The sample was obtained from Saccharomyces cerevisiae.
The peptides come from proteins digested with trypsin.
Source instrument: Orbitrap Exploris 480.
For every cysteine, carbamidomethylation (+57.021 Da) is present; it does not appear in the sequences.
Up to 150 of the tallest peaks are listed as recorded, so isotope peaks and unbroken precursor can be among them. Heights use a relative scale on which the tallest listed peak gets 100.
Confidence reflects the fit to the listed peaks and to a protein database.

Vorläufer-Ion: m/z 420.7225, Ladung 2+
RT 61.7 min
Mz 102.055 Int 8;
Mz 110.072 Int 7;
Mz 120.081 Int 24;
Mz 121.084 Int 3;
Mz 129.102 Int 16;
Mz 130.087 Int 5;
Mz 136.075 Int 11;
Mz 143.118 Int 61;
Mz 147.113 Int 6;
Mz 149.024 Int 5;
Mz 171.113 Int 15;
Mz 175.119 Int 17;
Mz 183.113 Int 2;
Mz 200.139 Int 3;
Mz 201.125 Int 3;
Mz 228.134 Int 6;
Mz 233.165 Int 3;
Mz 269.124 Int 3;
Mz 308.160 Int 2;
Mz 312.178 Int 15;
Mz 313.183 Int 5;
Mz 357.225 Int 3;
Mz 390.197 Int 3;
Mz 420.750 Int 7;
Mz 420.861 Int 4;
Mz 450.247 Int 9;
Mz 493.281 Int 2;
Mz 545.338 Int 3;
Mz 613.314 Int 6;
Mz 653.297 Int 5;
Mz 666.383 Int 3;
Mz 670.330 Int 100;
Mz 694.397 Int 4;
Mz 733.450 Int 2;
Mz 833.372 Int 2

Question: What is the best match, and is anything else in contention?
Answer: AVGYFQR - strong

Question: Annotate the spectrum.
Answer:
mz,ion
120.081,F immonium
121.084,F immonium 13C
136.075,Y immonium
143.118,a2
171.113,b2
175.119,y1
200.139,a3
228.134,b3
450.247,y3
613.314,y4
670.330,y5

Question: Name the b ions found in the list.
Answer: b2 and b3.

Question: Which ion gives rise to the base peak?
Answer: For m/z 670.330, the assignment is y5: the last 5 residues (GYFQR), charge 1+.